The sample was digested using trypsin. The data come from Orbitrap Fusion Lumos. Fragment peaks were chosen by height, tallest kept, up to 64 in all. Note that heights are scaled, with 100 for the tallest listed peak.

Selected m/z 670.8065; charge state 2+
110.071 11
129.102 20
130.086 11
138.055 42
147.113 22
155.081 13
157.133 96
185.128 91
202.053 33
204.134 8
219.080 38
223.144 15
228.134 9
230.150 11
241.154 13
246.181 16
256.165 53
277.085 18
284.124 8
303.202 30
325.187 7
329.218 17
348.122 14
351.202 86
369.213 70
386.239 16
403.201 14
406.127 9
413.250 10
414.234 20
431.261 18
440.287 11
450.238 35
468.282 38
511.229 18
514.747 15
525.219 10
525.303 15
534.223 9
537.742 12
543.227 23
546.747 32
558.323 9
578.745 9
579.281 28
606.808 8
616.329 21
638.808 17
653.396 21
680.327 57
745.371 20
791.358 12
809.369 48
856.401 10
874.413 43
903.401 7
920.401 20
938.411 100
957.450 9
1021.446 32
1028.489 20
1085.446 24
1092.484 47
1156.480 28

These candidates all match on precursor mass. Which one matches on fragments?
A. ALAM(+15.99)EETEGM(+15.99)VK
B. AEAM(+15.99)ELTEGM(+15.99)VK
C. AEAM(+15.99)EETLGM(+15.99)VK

The answer is A.

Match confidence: confident, 99%
Interpreted peaks: 938.411: y8 | 157.133: a2 | 185.128: b2 | 680.327: y6 | 256.165: b3 | 809.369: y7 | 1092.484: y10-CH4SO | 874.413: y8-CH4SO | 219.080: AM(+15.99) internal | 450.238: y4 | 1021.446: y9-CH4SO | 546.747: y10-CH4SO(2+) | 579.281: y5 | 1156.480: y10 | 1085.446: y9 | 543.227: y9(2+) | 147.113: y1 | 616.329: y6-CH4SO | 920.401: y8-H2O | 745.371: y7-CH4SO | 129.102: y1-H2O | 511.229: y9-CH4SO(2+) | 277.085: M(+15.99)E internal | 638.808: prec-CH4SO(2+) | 329.218: y3-CH4SO | 386.239: y4-CH4SO | 246.181: y2 | 348.122: AM(+15.99)E internal | 403.201: b4 | 791.358: y7-H2O | 130.086: y1-NH3 | 534.223: y9-H2O(2+) | 578.745: y10(2+) | 406.127: M(+15.99)EE internal